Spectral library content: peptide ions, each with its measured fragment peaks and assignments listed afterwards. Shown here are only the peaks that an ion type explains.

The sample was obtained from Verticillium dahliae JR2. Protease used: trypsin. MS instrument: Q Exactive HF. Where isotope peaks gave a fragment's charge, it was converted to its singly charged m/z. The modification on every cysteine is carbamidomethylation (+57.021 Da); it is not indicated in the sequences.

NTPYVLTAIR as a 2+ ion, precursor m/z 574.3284
86.097 12 immonium L/I
136.075 7 immonium Y
175.119 11 y(1)
188.103 34 a(2)
216.098 11 b(2)
233.130 45 int PY-CO
261.123 37 int PY
360.190 10 int PYV
460.287 12 y(4)
672.439 75 y(6)
835.505 39 y(7)
932.555 100 y(8)
Posterior probability: 0.99

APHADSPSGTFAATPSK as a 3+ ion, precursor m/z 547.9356
120.081 62 immonium F
129.103 29 y(1)-H2O
147.113 16 y(1)
234.144 17 y(2)
288.148 6 b(3)-H2O
331.197 100 y(3)
352.196 15 y(7)-H2O²⁺
411.163 7 int HADS
432.245 19 y(4)
452.200 6 b(10)-H2O²⁺
485.272 11 y(5)-H2O
503.285 26 y(5)
561.248 7 b(6)-H2O
574.320 60 y(6)
579.250 22 b(6)
721.387 29 y(7)
820.353 7 b(9)
903.397 17 b(10)-H2O
921.400 12 b(10)
Posterior probability: 0.99

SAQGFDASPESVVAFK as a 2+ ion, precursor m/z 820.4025
120.081 24 immonium F
129.103 11 y(1)-H2O
130.086 4 y(1)-NH3
131.082 24 a(2)
141.066 4 b(2)-H2O
147.113 15 y(1)
159.077 22 b(2)
186.088 13 int QG
187.072 4 int DA
200.103 10 int AQ
227.103 11 int PE
287.134 15 b(3)
294.181 21 y(2)
314.135 9 int SPE
320.123 8 int GFD
326.146 7 b(4)-H2O
344.157 19 b(4)
365.219 32 y(3)
413.204 8 int PESV
448.183 9 int QGFD
464.287 33 y(4)
473.213 4 b(5)-H2O
512.271 10 int PESVV
563.358 5 y(5)
583.308 8 int PESVVA
606.252 4 b(6)
746.313 4 b(8)-H2O
876.484 100 y(8)
963.517 55 y(9)
1034.552 44 y(10)
1149.580 74 y(11)
1296.646 20 y(12)
1353.666 46 y(13)
1463.713 19 y(14)-H2O
Posterior probability: 0.99

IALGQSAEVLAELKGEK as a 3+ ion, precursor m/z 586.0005
129.102 22 y(1)-H2O
130.087 3 y(1)-NH3
143.118 12 int LG-CO
147.113 10 y(1)
157.134 85 a(2)
159.077 11 int SA
171.113 10 int LG
185.129 79 b(2)
185.166 12 int VL-CO
186.088 21 int GQ
201.089 8 int AE
213.160 3 int VL
222.628 5 y(4)-NH3²⁺
242.187 4 int LK
255.109 9 int GQS-H2O
270.108 4 int SAE-H2O
273.119 12 int GQS
288.117 17 int SAE
299.171 14 int LGQ
300.158 3 int AEV
314.172 5 int LAE
333.176 35 y(3)
387.187 10 int SAEV
413.238 3 int AEVL
461.272 16 y(4)
574.355 25 y(5)
692.875 4 y(13)-NH3²⁺
703.399 35 y(6)
774.438 88 y(7)
786.429 5 y(15)²⁺
786.936 5 y(15)²⁺ isotope
887.518 100 y(8)
986.590 58 y(9)
1115.634 28 y(10)
1186.673 34 y(11)
1273.698 73 y(12)
1458.783 23 y(14)
Posterior probability: 0.99

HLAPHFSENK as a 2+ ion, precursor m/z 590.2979
84.082 24 immonium K-NH3
86.097 15 immonium L/I
101.108 3 immonium K
102.056 3 immonium E
110.072 86 immonium H
120.081 39 immonium F
129.103 43 y(1)-H2O
130.086 11 y(1)-NH3
147.113 17 y(1)
223.156 92 a(2)
235.120 17 int PH
244.130 8 y(2)-NH3
251.151 100 b(2)
261.157 25 y(2)
285.135 8 int HF
304.178 47 b(3)-H2O
306.155 4 int APH
322.188 20 b(3)
395.703 4 b(7)²⁺
451.216 3 b(8)-H2O²⁺
453.223 4 int APHF
460.226 4 b(8)²⁺
460.723 4 b(8)²⁺ isotope
477.231 19 y(4)
556.300 10 b(5)
581.289 6 precursor-H2O²⁺
598.264 7 int PHFSE
624.301 18 y(5)
744.331 3 y(6)-NH3
761.359 22 y(6)
841.380 4 y(7)-NH3
858.413 40 y(7)
929.442 49 y(8)
1042.524 16 y(9)
1179.592 65 precursor
Posterior probability: 0.99

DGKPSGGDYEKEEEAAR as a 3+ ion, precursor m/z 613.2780
136.076 6 immonium Y
157.097 2 int PS-CO
175.119 6 y(1)
185.092 2 int PS
186.124 15 int GK
242.113 2 int PSG
246.158 1 y(2)
283.140 18 b(3)-H2O
299.136 1 int PSGG
301.151 3 b(3)
317.110 1 int SGGD
317.193 8 y(3)
414.162 9 int PSGGD
416.712 4 y(7)²⁺
446.236 7 y(4)
562.767 2 y(9)²⁺
575.279 12 y(5)
577.221 2 int PSGGDY
704.321 27 y(6)
711.806 1 y(13)-H2O²⁺
714.305 4 b(8)
720.812 19 y(13)²⁺
832.413 22 y(7)
961.456 10 y(8)
1124.517 9 y(9)
1239.554 2 y(10)
1353.587 12 y(12)
1440.614 8 y(13)
1519.665 9 y(14)-H2O
1537.678 100 y(14)
Posterior probability: 0.99